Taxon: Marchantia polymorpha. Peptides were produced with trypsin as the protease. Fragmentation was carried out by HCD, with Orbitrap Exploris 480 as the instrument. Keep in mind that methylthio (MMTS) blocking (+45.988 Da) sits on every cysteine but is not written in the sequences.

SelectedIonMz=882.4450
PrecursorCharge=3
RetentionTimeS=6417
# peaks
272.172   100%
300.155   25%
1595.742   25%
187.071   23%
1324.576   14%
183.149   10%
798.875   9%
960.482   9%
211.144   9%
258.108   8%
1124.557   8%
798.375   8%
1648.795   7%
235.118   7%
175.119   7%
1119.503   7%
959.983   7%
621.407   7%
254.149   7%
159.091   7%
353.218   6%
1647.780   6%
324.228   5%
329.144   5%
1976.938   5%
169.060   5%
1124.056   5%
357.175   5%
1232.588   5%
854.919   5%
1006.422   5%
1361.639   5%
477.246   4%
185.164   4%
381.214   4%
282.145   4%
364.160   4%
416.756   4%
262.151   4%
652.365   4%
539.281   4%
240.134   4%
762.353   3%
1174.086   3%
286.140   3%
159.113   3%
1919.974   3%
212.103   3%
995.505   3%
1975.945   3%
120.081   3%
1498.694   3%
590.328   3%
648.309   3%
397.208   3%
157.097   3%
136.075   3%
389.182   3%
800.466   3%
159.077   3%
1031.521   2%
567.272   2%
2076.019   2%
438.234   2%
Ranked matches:
1. EGIVGEAAPILPHEILEDNNFDPR [0.99]
Formula: C117H181N31O39
Theoretical neutral mass: 2644.3133 Da
Mass error: -0.0 ppm
Intensity explained: 78%
Bonds covered: 16 of 23
Measured neutral mass: 2644.313 Da
Order not fixed by the main ion series: E1-G2, G5-A7, P9-I10, E17-D18, N20-D22
Peaks accounted for: 120.081 = immonium F; 157.097 = internal VG; 159.077 = a2; 169.060 = b2-18; 175.119 = y1; 183.149 = internal PI-28; 187.071 = b2; 211.144 = internal PI; 235.118 = internal PH; 240.134 = internal AAP; 258.108 = internal GEA; 272.172 = y2; 282.145 = b3-18; 286.140 = internal VGE; 300.155 = b3; 324.228 = internal PIL; 329.144 = internal GEAA; 353.218 = internal AAPI; 357.175 = internal VGEA; 364.160 = internal PHE; 381.214 = b4-18; 438.234 = b5-18; 477.246 = internal LPHE; 567.272 = b6-18; 590.328 = internal PHEIL; 648.309 = y5; 762.353 = y6; 798.375 = y13^2; 798.875 = y13^2 isotope; 854.919 = y14^2; 959.983 = y16^2; 960.482 = y16^2 isotope; 995.505 = y17^2; 1006.422 = y8; 1119.503 = y9; 1124.056 = y20^2; 1124.557 = y20^2 isotope; 1232.588 = y10; 1361.639 = y11; 1498.694 = y12; 1595.742 = y13